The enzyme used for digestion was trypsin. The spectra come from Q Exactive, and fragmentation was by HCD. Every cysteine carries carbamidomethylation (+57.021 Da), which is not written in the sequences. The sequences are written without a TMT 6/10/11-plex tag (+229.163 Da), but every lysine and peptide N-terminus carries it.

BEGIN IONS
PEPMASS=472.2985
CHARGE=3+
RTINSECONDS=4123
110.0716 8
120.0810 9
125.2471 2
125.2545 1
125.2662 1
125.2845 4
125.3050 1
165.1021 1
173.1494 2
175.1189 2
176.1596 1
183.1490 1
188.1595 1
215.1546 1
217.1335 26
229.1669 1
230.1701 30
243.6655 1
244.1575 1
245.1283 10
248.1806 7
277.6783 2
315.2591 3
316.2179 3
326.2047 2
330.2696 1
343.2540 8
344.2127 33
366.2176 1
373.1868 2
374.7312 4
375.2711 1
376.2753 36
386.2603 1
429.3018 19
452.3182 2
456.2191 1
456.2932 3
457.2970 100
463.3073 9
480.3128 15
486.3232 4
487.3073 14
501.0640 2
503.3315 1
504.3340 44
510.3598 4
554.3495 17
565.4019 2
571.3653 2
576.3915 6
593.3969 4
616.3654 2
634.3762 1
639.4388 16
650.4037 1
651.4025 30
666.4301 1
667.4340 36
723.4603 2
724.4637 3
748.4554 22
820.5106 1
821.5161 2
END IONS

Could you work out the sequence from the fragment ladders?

The neutral mass is 1413.874 Da for the 3+ precursor at m/z 472.2985.

Starting from water plus a proton (19.018), the y series reads from the C-terminus:
y1 376.2753: +357.2575 = K(+229.16)
y2 504.3340: +128.0587 = Q
y3 651.4025: +147.0685 = F
y4 748.4554: +97.0529 = P
Delta mass, final y ion to intact peptide (MH+): 666.43 = an unassigned stretch

The b-ion series, read from the N-terminus, with a start of 1.007 (one proton):
b1 344.2127: +343.2054 = N with the terminal +229.16
b2 457.2970: +113.0843 = L/I
b3 554.3495: +97.0525 = P
b4 667.4340: +113.0845 = L/I

The matching sequence is NLPLPFQK, which has a calculated mass of 1413.875 Da. Caveat: nothing in these steps tells L from I.

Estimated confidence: confident, 99%
Assigned peaks:
mz,ion
120.0810,imm(F)
217.1335,internal-PF-CO
230.1701,cleaved tag
244.1575,y2-NH3(2+)
245.1283,internal-PF
316.2179,a1
326.2047,y3(2+)
344.2127,b1
366.2176,y4-NH3(2+)
373.1868,internal-PFQ
374.7312,y4(2+)
376.2753,y1
429.3018,a2
457.2970,b2
486.3232,y2-H2O
487.3073,y2-NH3
504.3340,y2
554.3495,b3
634.3762,y3-NH3
639.4388,a4
650.4037,b4-NH3
651.4025,y3
667.4340,b4
748.4554,y4
Likely interfering peptide: IHIPFISK, charge 3, m/z 471.64; its peaks: y2 463.3073, b2 480.3128, y3 576.3915, b3 593.3969, y4 723.4603, y5 820.5106